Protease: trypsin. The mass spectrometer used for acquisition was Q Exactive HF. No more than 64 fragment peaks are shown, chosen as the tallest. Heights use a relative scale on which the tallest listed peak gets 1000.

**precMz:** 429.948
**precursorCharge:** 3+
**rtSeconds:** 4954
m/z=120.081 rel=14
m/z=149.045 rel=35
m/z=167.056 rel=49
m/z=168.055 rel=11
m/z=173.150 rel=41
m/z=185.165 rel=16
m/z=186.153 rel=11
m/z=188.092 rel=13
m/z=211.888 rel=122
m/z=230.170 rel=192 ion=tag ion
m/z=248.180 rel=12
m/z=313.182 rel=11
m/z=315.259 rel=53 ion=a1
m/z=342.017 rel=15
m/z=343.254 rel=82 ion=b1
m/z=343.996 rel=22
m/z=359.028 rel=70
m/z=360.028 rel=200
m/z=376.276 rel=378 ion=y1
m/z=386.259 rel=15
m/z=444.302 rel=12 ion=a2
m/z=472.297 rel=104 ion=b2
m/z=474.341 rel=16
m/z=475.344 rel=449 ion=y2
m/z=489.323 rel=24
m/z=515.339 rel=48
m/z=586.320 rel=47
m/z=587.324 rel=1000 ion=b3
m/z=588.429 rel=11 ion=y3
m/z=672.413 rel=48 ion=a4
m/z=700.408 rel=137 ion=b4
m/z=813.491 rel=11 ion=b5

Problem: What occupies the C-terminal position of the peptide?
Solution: Lysine, K.

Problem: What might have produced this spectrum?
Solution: [TMT6plex]-LEDLIVK[TMT6plex]
Estimated probability: 0.99
Also possible: none